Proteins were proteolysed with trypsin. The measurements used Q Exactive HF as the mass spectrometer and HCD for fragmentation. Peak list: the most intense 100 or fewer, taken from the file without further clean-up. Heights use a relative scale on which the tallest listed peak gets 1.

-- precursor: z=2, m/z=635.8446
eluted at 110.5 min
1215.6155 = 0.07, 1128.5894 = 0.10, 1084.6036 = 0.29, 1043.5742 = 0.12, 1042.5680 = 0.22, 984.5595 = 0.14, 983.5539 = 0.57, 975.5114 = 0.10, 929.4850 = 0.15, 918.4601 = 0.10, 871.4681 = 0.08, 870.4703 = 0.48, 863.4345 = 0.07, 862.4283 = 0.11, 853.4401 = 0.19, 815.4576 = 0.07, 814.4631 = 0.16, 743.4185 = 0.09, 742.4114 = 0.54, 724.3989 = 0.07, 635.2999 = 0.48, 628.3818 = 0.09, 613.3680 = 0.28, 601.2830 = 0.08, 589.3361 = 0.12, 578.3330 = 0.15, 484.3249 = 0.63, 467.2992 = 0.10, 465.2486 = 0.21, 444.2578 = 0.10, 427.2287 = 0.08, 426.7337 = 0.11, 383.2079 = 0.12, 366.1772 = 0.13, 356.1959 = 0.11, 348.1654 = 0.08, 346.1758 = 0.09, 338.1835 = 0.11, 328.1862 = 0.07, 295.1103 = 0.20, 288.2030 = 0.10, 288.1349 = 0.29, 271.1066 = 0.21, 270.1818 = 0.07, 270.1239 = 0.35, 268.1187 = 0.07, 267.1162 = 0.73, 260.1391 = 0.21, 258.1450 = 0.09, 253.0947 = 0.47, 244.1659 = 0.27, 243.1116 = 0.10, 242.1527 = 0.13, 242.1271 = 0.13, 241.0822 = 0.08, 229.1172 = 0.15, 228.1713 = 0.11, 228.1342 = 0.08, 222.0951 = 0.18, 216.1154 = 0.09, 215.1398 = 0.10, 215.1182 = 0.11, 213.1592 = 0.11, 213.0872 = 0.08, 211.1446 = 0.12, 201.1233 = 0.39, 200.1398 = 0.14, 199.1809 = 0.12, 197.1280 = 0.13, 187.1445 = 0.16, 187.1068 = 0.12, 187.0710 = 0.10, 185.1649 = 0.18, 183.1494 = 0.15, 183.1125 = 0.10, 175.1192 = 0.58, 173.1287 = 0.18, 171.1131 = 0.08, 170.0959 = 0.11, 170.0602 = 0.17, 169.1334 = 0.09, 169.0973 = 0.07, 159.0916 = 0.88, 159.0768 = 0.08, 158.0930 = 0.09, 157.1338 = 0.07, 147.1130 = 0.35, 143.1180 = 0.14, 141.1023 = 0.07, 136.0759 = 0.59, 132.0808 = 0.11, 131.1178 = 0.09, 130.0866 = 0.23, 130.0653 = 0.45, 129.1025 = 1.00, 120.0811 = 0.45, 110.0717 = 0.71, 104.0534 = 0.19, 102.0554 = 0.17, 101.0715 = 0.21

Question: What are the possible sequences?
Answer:
* WTLQEEPVLR (very high)

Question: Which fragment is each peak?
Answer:
175.1192: y1
288.2030: y2
484.3249: y4
613.3680: y5
742.4114: y6
870.4703: y7
983.5539: y8
1084.6036: y9
288.1349: b2
158.0930: y1-NH3
467.2992: y4-NH3
724.3989: y6-H2O
853.4401: y7-NH3
426.7337: y7-H2O²⁺
427.2287: y7-NH3²⁺
270.1239: b2-H2O
383.2079: b3-H2O
260.1391: a2
101.0715: immonium Q
102.0554: immonium E
159.0916: immonium W
743.4185: y6 iso1
871.4681: y7 iso1
984.5595: y8 iso1
Likely also present: HDIVIISPILERDEEK (3+, m/z 636.02): y1 147.1130, b2 253.0947, b3 366.1772, b4 465.2486, b5 578.3330, y7 918.4601, y9 1128.5894